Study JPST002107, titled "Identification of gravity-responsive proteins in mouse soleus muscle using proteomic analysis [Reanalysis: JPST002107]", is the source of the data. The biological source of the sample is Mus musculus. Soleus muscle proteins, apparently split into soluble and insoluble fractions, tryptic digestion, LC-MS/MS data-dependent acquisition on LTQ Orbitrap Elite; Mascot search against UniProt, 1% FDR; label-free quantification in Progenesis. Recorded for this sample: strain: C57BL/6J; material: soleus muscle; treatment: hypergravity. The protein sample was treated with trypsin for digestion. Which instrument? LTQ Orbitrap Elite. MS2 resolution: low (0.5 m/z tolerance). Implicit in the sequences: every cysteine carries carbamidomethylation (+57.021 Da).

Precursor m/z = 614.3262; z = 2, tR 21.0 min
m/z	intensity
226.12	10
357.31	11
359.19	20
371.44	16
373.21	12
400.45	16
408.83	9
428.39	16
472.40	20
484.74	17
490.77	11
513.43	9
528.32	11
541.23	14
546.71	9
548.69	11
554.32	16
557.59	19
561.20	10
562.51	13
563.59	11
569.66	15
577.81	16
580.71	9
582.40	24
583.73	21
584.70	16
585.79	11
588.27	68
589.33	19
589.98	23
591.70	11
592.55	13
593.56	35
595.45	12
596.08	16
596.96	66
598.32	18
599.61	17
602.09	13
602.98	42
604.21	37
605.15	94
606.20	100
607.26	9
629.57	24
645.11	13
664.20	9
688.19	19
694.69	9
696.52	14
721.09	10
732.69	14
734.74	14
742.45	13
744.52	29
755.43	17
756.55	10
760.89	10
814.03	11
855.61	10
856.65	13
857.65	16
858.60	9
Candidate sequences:
1. NQQLDTKQPR	very strong
Elemental formula: C50H86N18O18 | Intensity explained: 18% | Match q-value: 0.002 | Precursor neutral mass: 1226.638 Da | Specificity: one end was not made by the enzyme | Residues whose order the peaks leave open: N1-Q3, T6-K7, Q8-R10
Peak labels: 400.45 = y3 | 629.57 = y5 | 744.52 = y6 | 857.65 = y7 | 371.44 = b3 | 599.61 = b5 | 605.15 = precursor-H2O++ | 858.60 = y7 13C